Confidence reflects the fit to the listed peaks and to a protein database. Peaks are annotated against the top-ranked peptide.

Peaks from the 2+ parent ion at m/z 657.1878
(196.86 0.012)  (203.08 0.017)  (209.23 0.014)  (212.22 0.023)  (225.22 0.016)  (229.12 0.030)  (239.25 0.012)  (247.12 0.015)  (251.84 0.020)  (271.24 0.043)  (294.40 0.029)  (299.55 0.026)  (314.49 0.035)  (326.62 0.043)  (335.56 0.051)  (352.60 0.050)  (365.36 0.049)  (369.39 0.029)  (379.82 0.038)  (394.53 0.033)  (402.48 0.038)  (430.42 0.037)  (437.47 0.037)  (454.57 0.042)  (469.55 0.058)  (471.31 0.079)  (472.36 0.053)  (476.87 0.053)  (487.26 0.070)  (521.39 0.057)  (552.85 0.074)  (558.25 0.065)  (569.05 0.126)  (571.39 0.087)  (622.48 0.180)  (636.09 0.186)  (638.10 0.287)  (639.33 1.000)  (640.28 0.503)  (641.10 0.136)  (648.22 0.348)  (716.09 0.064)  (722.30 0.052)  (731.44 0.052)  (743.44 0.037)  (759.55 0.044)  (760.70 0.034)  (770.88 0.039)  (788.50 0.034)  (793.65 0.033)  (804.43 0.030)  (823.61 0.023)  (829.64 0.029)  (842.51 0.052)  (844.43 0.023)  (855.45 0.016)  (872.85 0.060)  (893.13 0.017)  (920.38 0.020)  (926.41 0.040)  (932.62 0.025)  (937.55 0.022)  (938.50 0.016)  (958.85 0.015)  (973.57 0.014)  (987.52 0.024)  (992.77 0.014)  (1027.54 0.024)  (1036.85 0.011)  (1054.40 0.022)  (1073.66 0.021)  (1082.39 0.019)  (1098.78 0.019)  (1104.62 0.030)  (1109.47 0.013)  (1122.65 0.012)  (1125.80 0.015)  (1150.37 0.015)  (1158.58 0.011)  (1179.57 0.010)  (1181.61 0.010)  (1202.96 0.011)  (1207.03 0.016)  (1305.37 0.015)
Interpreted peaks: none made
Sequence: no confident match
Neutral mass: 1312.361 Da

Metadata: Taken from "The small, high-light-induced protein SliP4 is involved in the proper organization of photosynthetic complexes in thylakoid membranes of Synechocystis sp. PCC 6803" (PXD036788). Taxonomy: Synechocystis sp. PCC 6803. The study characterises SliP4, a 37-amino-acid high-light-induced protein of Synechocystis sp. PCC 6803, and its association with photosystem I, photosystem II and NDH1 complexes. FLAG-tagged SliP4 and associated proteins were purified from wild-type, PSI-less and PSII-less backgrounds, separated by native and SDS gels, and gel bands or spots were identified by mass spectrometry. Cleavage enzyme: trypsin. For these measurements the instrument was LTQ Orbitrap Velos. Fragment tolerance: 0.5 m/z.